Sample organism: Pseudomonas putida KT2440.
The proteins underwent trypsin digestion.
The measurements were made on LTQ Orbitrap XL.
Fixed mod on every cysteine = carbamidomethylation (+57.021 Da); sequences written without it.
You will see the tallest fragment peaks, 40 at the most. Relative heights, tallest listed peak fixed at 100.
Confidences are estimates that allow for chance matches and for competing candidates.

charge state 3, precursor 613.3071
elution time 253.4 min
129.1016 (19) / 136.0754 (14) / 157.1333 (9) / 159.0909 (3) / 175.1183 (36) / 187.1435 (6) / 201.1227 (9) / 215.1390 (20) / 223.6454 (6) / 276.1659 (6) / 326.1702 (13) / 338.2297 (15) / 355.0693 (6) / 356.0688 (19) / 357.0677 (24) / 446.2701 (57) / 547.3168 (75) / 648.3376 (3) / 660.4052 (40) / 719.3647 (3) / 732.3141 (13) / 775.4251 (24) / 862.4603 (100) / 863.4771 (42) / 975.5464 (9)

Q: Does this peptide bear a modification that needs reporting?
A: No modification to report.

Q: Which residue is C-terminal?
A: Arginine, symbol R.

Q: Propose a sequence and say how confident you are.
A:
1) ITEVECMISDLTGITR - 99%

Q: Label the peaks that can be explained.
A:
175.1183: y1
187.1435: a2
201.1227: internal IS
215.1390: b2
276.1659: y2
326.1702: b3-H2O
446.2701: y4
547.3168: y5
660.4052: y6
732.3141: b6
775.4251: y7
862.4603: y8
975.5464: y9